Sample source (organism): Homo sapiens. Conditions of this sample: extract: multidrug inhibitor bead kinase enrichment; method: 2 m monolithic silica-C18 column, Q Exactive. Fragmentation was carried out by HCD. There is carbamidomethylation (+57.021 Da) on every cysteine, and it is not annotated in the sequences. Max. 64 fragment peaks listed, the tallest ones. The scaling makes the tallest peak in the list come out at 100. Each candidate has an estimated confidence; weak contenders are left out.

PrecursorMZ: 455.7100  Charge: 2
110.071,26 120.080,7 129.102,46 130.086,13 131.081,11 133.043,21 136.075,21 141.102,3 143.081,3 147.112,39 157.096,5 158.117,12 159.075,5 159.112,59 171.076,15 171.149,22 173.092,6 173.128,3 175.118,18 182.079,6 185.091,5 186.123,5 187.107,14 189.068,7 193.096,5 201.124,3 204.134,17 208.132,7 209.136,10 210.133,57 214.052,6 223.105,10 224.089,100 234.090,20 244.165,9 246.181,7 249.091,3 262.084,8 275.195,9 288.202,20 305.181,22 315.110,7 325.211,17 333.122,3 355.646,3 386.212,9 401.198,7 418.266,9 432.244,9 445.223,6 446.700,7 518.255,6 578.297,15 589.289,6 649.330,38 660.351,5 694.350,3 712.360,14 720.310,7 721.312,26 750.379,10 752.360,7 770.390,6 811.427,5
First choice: CTACLTGK
Posterior probability: 99%
Modified residues: only the fixed ones
Error: +0.7 ppm
Share of listed intensity explained: 33%
Protein's organism: Homo sapiens
Observed mass: 909.405 Da
Stretches of unproven order: none
Fragment assignments:
  147.112 y1
  204.134 y2
  305.181 y3
  418.266 y4
  578.297 y5
  649.330 y6
  750.379 y7
  262.084 b2
  333.122 b3
  129.102 y1-H2O
  130.086 y1-NH3
  186.123 y2-H2O
  187.107 y2-NH3
  201.124 y4-NH3 2+
  315.110 b3-H2O
  133.043 a1
  234.090 a2
  446.700 p-H2O 2+